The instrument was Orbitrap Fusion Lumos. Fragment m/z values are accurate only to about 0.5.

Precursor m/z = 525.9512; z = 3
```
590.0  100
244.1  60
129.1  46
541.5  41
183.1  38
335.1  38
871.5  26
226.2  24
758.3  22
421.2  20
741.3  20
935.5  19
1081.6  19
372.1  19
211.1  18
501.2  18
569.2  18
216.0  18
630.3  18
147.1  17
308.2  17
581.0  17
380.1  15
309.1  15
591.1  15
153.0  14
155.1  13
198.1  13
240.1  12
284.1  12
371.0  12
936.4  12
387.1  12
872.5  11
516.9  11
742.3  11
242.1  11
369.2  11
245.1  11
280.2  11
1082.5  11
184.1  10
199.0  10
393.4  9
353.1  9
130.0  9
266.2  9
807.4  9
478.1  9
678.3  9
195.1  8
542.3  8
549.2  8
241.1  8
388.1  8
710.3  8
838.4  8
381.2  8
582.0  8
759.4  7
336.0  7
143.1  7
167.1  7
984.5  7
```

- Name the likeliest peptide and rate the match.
  #1 (-h2o)-EATNPPIIQEEKPK, firm, 99%

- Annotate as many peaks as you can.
  y1-H2O = 129.1, y1 = 147.1, a2 = 155.1, b2 = 183.1, y2 = 244.1, b3-H2O = 266.2, b3 = 284.1, b7 2+ = 353.1, y3 = 372.1, b4-H2O = 380.1, y4 = 501.2, y9 2+ = 541.5, y10-H2O 2+ = 581.0, y10 2+ = 590.0, y5 = 630.3, y6-NH3 = 741.3, y6-NH3 13C = 742.3, y6 = 758.3, y6 13C = 759.4, y7 = 871.5, y7 13C = 872.5, y8 = 984.5, y9 = 1081.6, y9 13C = 1082.5

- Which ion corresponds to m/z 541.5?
  At m/z 541.5: y9 2+, corresponding to the last 9 residues (PIIQEEKPK), charge 2+.

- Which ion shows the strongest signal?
  Identity of m/z 590.0: y10 2+ - the last 10 residues (PPIIQEEKPK), charge 2+.

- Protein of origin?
  Protein disulfide-isomerase A3 (Pdia3, P11598), residues 483 to 496.